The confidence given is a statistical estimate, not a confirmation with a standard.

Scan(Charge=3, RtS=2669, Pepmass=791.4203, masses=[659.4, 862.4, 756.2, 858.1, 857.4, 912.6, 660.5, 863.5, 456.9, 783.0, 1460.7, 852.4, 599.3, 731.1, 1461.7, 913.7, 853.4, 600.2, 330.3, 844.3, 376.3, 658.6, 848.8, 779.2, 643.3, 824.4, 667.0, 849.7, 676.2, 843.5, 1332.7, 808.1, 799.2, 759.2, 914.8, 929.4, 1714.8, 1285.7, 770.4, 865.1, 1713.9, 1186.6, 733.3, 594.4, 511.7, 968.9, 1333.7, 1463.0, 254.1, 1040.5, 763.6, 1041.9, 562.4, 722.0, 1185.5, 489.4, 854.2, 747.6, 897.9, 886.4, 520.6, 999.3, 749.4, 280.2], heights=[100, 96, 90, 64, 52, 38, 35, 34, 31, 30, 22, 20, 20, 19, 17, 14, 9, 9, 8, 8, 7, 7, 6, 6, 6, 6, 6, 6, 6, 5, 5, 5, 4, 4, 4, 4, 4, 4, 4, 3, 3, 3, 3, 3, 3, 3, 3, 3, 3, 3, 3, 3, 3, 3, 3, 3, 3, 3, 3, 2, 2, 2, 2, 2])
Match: [TMT6plex]-SSNASWPPEFQPGVPWK[TMT6plex] - 99%
Calculated monoisotopic mass: 2371.2367 Da; Precursor mass error: +1.0 ppm; Intensity explained: 69%; Backbone bonds with an ion: 8 of 16; Protein match: Trinucleotide repeat-containing gene 6B protein (TNRC6B, Q9UPQ9); Protein positions: 1471-1487; Protein's organism: Homo sapiens; Stretches of unproven order: S1-S5, P7-E9, P12-G13, W16-K17
Marked peaks: 659.4: y3, 862.4: b6, 756.2: y11²⁺, 857.4: b14²⁺, 912.6: y6, 660.5: y3 M+1, 863.5: b6 M+1, 456.9: y6²⁺, 1460.7: b11, 731.1: b11²⁺, 1461.7: b11 M+1, 913.7: y6 M+1, 330.3: y3²⁺, 844.3: b6-H2O, 667.0: b10²⁺, 676.2: b5, 1332.7: b10, 808.1: b13²⁺, 1714.8: b14 M+1, 770.4: b12-H2O²⁺, 1713.9: b14, 594.4: y8²⁺, 1333.7: b10 M+1, 562.4: y2, 722.0: b11-H2O²⁺, 1185.5: b9

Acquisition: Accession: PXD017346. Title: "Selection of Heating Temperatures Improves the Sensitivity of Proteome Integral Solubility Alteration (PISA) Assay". Sample origin: Homo sapiens. Conditions of this sample: material: cell line lysate. The digesting enzyme was trypsin. Fragmentation by CID; spectra measured on Orbitrap Fusion. Fragment m/z values are accurate only to about 0.5.